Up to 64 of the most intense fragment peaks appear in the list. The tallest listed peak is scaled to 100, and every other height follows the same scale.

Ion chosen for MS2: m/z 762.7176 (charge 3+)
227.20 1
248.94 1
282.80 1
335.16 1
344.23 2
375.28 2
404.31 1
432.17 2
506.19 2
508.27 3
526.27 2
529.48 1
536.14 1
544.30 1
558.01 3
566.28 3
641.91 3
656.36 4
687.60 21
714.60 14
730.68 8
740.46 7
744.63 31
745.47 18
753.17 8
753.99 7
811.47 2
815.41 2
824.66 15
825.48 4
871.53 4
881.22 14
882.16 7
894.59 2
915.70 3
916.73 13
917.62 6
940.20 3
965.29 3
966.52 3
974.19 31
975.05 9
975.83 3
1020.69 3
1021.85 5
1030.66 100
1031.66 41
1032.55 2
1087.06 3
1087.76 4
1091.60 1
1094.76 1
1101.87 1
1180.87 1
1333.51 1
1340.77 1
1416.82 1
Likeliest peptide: IILDALDEC[Carbamidomethyl]ERSPSPGETKR, very strong
Calculated monoisotopic mass: 2285.1322 Da | Mass error: -0.5 ppm | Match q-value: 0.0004 | Order taken from the database: D7-E10, R11-S12, P13-S14, P15-R20
Explained peaks:
344.23 → y6++
871.53 → y8
558.01 → y10++
824.66 → y14++
881.22 → y15++
916.73 → y16++
974.19 → y17++
1030.66 → y18++
1087.06 → y19++
526.27 → b5
508.27 → b5-H2O
687.60 → y6 or y18+++

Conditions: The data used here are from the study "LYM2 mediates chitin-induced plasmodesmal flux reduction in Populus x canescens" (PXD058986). Species of origin: Populus tremula x Populus alba. The study asks whether poplar LYM2 paralogs and PcLYM2-2 splice variants are made as proteins and bind chitin. Leaf protein extracts of soil-grown grey poplar were enriched on chitin magnetic beads, and the pull-downs were separated by SDS-PAGE, digested in-gel and analysed by LC-MS/MS; there is no control group. The sample: strain: INRA 717-1B4; material: leaf; extract: chitin bead affinity pull-down, SDS-PAGE gel slice in-gel tryptic digest. Digestion protease: trypsin. Instrument used: LTQ Orbitrap Velos. The fragment scans are low resolution (about ±0.5 m/z).